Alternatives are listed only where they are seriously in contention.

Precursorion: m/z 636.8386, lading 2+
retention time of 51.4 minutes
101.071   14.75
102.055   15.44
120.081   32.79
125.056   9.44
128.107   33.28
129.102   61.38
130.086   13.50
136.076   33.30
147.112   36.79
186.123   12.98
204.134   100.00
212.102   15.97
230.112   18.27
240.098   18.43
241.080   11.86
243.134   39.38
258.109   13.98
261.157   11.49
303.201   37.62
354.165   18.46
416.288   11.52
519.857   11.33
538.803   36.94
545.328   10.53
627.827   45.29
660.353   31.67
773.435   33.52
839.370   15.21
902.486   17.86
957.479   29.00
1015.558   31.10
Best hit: QELELDELVGK, confident
PTMs: none
Elemental formula: C55H93N13O21
Error: +1.4 ppm
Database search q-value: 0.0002
Protein's organism: Saccharomyces cerevisiae
Measured neutral mass: 1271.663 Da
Residues whose order the peaks leave open: Q1-E2
Matched peaks: 147.112 y1; 204.134 y2; 303.201 y3; 416.288 y4; 545.328 y5; 660.353 y6; 773.435 y7; 902.486 y8; 1015.558 y9; 258.109 b2; 129.102 y1-H2O; 130.086 y1-NH3; 186.123 y2-H2O; 240.098 b2-H2O; 241.080 b2-NH3; 354.165 b3-NH3; 839.370 b7-H2O; 101.071 a1; 230.112 a2; 627.827 precursor-H2O++; 243.134 internal-EL; 102.055 immonium E

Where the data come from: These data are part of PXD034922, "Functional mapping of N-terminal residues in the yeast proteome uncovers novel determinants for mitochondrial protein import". The sample derives from Saccharomyces cerevisiae. IgG affinity purification of protein A-tagged NAT subunits with ribosomes; overnight trypsin digestion; nanoLC C18 50 cm column, 98 min gradient; Q Exactive Plus, positive mode, Top20 data-dependent HCD. Conditions of this sample: strain: BY4741; material: cells; genotype: ARD1-protein A tagged; treatment: bait Ard1p (NatA); extract: IgG affinity purification of translating ribosomes (sel-TRAP). Peptides were generated by digestion with trypsin. Peptides were fragmented with HCD.